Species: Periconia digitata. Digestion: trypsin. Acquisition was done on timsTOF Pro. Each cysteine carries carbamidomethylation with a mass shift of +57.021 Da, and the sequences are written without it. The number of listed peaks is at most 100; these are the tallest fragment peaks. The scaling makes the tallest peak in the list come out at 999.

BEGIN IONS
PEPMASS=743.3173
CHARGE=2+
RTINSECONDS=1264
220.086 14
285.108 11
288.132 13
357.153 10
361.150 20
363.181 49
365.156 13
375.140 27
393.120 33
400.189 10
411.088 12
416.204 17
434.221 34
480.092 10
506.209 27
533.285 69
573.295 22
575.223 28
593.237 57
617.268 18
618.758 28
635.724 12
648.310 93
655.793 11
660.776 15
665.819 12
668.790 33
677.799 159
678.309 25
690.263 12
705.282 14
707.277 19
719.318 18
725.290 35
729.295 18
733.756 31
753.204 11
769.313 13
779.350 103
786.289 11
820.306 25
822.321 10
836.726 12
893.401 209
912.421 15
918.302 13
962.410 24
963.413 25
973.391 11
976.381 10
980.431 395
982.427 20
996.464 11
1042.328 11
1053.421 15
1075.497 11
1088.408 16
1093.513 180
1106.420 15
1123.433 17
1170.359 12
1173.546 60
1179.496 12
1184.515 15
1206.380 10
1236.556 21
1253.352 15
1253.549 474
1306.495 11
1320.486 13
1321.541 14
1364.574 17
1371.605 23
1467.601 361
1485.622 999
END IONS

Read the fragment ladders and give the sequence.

The neutral mass calculated from the precursor m/z 743.3173 and charge 2+ is 1484.620 Da.

Start at 19.018 (water plus a proton) and follow the y series from the C-terminus:
y(n) 363.181: +344.163 = unidentified residues
y(n) 434.221: +71.040 = A
y(n) 533.285: +99.064 = V
y(n) 648.310: +115.025 = D
y(n) 779.350: +131.040 = M
y(n) 893.401: +114.051 = N
y(n) 980.431: +87.030 = S
y(n) 1093.513: +113.082 = L/I
y(n) 1253.549: +160.036 = C(+57.02)
Last y ion to whole peptide (MH+): 232.08 = tentatively M + T, order unknown

b series read N-terminus first; origin at a proton (1.007):
b(n) 393.120: +392.113 = unidentified residues
b(n) 506.209: +113.089 = L/I
b(n) 593.237: +87.028 = S
b(n) 707.277: +114.040 = N
b(n) 1123.433: +416.156 = unidentified residues
Last b ion to MH+ minus water: 344.18 = unidentified residues

From these steps alone: [232.08]CLSNMDVA[344.163]. Read L as L or I.

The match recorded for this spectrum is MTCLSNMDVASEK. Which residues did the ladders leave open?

232.08: MT, 232.088 by calculation
344.163: SEK, 344.170 by calculation
Total: 1484.631 Da calculated, 1484.620 Da from the precursor.

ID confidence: confident
Peak labels: 363.18 (y3), 434.22 (y4), 533.29 (y5), 648.31 (y6), 779.35 (y7), 893.40 (y8), 980.43 (y9), 1093.51 (y10), 1253.55 (y11), 677.80 (y12++), 393.12 (b3), 506.21 (b4), 593.24 (b5), 707.28 (b6), 1123.43 (b10), 416.20 (y4-H2O), 962.41 (y9-H2O), 963.41 (y9-NH3), 1075.50 (y10-H2O), 618.76 (y11-NH3++), 668.79 (y12-H2O++), 575.22 (b5-H2O), 690.26 (b6-NH3), 820.31 (b7-H2O), 1106.42 (b10-NH3), 1321.54 (b12-H2O), 1485.62 (prec), 361.15 (internal CLS)